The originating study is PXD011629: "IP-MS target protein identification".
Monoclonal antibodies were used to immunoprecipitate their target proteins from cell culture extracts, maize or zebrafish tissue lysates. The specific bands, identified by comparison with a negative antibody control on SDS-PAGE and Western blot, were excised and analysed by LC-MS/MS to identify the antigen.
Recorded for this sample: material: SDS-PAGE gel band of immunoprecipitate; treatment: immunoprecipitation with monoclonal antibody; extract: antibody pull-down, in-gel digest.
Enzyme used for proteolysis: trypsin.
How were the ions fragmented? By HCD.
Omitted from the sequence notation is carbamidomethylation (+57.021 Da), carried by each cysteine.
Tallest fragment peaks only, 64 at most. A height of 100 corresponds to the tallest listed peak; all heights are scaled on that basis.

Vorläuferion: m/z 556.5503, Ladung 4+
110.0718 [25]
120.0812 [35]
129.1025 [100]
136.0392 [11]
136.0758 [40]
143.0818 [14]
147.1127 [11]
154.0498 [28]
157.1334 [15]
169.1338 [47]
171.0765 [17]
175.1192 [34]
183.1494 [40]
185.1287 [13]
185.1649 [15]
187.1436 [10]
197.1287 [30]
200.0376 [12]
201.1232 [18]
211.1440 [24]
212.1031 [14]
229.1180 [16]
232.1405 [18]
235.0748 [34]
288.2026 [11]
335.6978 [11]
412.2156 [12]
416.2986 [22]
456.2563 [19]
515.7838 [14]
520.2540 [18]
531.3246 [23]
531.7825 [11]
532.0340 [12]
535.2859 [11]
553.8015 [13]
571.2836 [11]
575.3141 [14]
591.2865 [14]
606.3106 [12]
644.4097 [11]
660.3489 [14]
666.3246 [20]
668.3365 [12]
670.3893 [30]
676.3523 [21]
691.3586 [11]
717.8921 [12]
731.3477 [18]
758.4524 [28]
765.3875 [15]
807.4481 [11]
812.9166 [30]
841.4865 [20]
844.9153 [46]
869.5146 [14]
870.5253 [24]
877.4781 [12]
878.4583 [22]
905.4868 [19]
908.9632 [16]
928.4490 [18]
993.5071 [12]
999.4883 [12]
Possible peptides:
  VPPIKPNAGEESVM[Oxidation]NLDKLR [99%]
Modifications: oxidation on M14
Chemical formula: C96H163N27O31S
Explained intensity: 30%
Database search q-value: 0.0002
Protein match: Succinate dehydrogenase [ubiquinone] flavoprotein subunit, mitochondrial (SDHA, P31040)
Residues: 481-500
Precursor neutral mass: 2222.172 Da
Residues the ladder does not order: P3-I4, P6-V13
Peak annotations:
mz,ion
169.13,a2
844.92,y15++
175.12,y1
812.92,y15-CH4SO++
197.13,b2
758.45,y6
531.32,y4
416.30,y3
676.35,y18+++
841.49,y7-CH4SO
905.49,y7
908.96,y16++
606.31,y16+++
532.03,y19++++ iso1
644.41,y5
531.78,y19++++
288.20,y2